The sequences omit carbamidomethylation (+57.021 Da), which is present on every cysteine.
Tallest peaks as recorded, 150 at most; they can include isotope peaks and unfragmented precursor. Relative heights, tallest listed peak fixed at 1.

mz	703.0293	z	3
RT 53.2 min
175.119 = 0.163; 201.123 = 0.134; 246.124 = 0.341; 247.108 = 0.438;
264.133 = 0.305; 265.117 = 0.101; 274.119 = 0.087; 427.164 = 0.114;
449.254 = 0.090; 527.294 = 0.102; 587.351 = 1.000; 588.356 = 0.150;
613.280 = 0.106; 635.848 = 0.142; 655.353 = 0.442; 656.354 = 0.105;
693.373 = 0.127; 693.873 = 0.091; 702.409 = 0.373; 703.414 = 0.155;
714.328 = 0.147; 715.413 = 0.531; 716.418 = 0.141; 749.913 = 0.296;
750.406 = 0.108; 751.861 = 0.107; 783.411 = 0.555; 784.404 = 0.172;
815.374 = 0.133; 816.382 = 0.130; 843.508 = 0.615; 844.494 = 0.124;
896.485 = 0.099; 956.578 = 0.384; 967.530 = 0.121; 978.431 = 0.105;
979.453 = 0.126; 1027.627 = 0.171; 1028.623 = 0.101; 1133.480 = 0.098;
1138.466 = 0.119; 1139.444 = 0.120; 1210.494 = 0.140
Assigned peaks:
  587.351 y5
  843.508 y7
  715.413 y6
  956.578 y8
  264.133 a2
  749.913 y13++
  1027.627 y9
  175.119 y1
  588.356 y5 M+1
  635.848 y11++
  716.418 y6 M+1
  693.373 y12++
  751.861 b13-H2O++
  1028.623 y9 M+1
  1133.480 b10-H2O
  693.873 y12++ M+1
  274.119 b2-H2O
Assignment: QYSTELDNEALKQPTTLR
How sure: almost certain
Mods: none | Formula: C90H147N25O33 | Calculated mass: 2106.0593 Da | Measured neutral mass: 2106.066 Da

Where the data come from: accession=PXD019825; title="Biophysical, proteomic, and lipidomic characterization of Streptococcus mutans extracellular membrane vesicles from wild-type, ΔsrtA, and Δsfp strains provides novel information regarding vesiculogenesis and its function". The sample comes from Streptococcus mutans serotype C. The sample: material: cytoplasmic membrane; medium: Terleckyj defined medium; genotype: srtA deletion. Proteolysis: trypsin. The mass spectrometer used for acquisition was Q Exactive HF.